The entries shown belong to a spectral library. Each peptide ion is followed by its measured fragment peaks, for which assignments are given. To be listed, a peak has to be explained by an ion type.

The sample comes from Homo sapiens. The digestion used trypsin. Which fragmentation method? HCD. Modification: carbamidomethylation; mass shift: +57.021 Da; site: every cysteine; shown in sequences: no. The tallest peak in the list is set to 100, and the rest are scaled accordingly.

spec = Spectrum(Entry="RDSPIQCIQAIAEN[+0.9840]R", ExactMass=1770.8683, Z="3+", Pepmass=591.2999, mz_values=[101.07, 102.06, 133.04, 157.13, 175.12, 185.13, 228.61, 285.16, 290.15, 349.19, 359.17, 392.70, 419.19, 429.20, 490.22, 541.31, 569.30, 603.31, 674.35, 697.36, 698.36, 784.40, 785.38, 802.41, 829.40, 857.39, 915.49, 942.48, 970.48, 1075.52, 1169.57], intensity_values=[45, 11, 41, 15, 49, 12, 18, 15, 19, 18, 12, 12, 15, 26, 51, 26, 92, 57, 94, 74, 31, 23, 34, 100, 24, 69, 29, 16, 18, 23, 15], label=["Imm-Q", "Imm-E", "Imm-C(cam)", "AI-CO internal", "y1", "AI internal", "b4++", "b5++", "y2", "b6++", "b3", "y7-H2O++", "y3", "b7++", "y4", "a5", "b5", "y5", "y6", "b6", "y12-H2O++", "y7-H2O", "y7-NH3", "y7", "a7", "b7", "y8", "a8", "b8", "y9", "b10"])
Confidence: high

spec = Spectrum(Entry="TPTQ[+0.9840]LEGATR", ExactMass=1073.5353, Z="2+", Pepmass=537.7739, mz_values=[171.11, 175.12, 181.10, 199.11, 203.10, 213.09, 215.14, 231.10, 240.10, 243.13, 258.11, 259.14, 276.17, 282.14, 300.15, 310.14, 328.15, 404.22, 411.19, 429.20, 429.72, 478.24, 487.25, 528.77, 533.27, 646.35, 757.38, 775.39, 858.43, 876.44, 973.50], intensity_values=[48, 26, 9, 38, 15, 7, 6, 20, 6, 6, 6, 5, 6, 11, 8, 11, 14, 79, 10, 12, 10, 5, 34, 11, 78, 100, 14, 66, 13, 93, 6], label=["a2", "y1", "b2-H2O", "b2", "TQ[+0.9840]-CO internal", "TQ[+0.9840]-H2O internal", "Q[+0.9840]L-CO internal", "TQ[+0.9840] internal", "EGA-H2O internal", "Q[+0.9840]L internal", "EGA internal", "y2-NH3", "y2", "b3-H2O", "b3", "PTQ[+0.9840]-H2O internal", "PTQ[+0.9840] internal", "y4", "b4-H2O", "b4", "y8-H2O++", "y9-H2O++", "y9++", "p-H2O++", "y5", "y6", "y7-H2O", "y7", "y8-H2O", "y8", "y9"])
Confidence: high

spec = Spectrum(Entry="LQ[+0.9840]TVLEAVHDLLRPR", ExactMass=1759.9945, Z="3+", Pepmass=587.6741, mz_values=[173.13, 175.12, 201.12, 215.14, 243.13, 272.17, 326.17, 344.18, 425.24, 443.25, 445.25, 453.77, 503.30, 538.82, 581.67, 603.34, 651.37, 654.44, 659.88, 709.42, 750.94, 751.43, 759.94, 815.45, 824.47], intensity_values=[15, 3, 9, 46, 38, 10, 9, 14, 3, 2, 3, 13, 10, 29, 4, 36, 4, 13, 82, 29, 4, 9, 100, 9, 23], label=["TV-CO internal", "y1", "TV internal", "a2", "b2", "y2", "b3-H2O", "b3", "b4-H2O", "b4", "y7-NH3++", "y7++", "y8++", "y9++", "p-H2O+++", "y10++", "y11-NH3++", "y5", "y11++", "y12++", "y13-H2O++", "y13-NH3++", "y13++", "y14-H2O++", "y14++"])
Confidence: high

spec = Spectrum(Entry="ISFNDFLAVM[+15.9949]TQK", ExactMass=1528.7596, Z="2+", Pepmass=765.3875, mz_values=[120.08, 129.10, 147.11, 173.13, 183.11, 201.12, 207.11, 233.17, 235.11, 261.16, 262.12, 275.17, 330.18, 349.15, 376.22, 377.15, 444.23, 459.26, 464.18, 523.26, 558.32, 559.25, 560.24, 577.26, 604.32, 622.32, 629.36, 675.35, 693.36, 706.32, 707.31, 724.33, 742.44, 806.44, 820.40, 953.51, 1007.53, 1068.55, 1118.58, 1182.58, 1329.66, 1330.65], intensity_values=[63, 10, 9, 9, 5, 12, 3, 9, 9, 4, 15, 5, 12, 4, 20, 26, 3, 12, 10, 54, 10, 4, 13, 10, 4, 51, 17, 4, 100, 12, 11, 10, 10, 62, 4, 33, 4, 18, 5, 21, 3, 4], label=["Imm-F", "y1-H2O", "y1", "a2", "b2-H2O", "b2", "SF-CO internal", "FL-CO internal", "SF internal", "FL internal", "FN internal", "y2", "b3-H2O", "SFN internal", "y3", "FND internal", "b4-H2O", "y4-CH4SO", "SFND internal", "y4", "y5-CH4SO", "b5-H2O", "b5-NH3", "b5", "y5-H2O", "y5", "y6-CH4SO", "y6-H2O", "y6", "b6-H2O", "b6-NH3", "b6", "y7-CH4SO", "y7", "b7-NH3", "y8", "b9", "y9", "y10-CH4SO", "y10", "y11", "y11 isotope"])
Confidence: high